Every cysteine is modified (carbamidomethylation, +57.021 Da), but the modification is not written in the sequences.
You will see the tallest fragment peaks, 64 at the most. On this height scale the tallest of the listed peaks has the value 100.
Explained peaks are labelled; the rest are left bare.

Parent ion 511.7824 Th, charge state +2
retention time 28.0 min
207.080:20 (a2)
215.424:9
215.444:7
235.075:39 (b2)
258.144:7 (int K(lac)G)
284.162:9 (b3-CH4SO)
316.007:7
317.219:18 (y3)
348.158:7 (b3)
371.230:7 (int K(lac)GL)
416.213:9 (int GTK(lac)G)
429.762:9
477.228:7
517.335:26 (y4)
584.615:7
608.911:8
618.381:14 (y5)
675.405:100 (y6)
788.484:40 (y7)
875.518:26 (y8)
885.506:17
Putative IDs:
- M(ox)SLGTK(lac)GLK (high)
Molecular formula: C43H79N11O15S; Theoretical neutral mass: 1021.5478 Da; Precursor mass error: +2.4 ppm; Bond coverage: 6 of 8; From protein: 182 kDa tankyrase-1-binding protein (TNKS1BP1, Q9C0C2); Position in protein: 1636-1644; Species: Homo sapiens; Precursor neutral mass: 1021.550 Da; Order not fixed by the main ion series: G7-K9

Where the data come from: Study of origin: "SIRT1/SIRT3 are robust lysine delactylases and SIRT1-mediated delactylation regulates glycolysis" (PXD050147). The sample derives from Homo sapiens. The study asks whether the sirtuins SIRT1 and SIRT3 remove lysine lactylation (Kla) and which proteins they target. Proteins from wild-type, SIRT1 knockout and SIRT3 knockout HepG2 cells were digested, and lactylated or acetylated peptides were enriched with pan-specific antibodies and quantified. Sample details: strain: HepG2; material: cells; health: hepatoblastoma; genotype: wild type; extract: lysine lactylation peptide enrichment (pan anti-Kla). Digest: trypsin. Spectra from Q Exactive HF, fragmentation method HCD.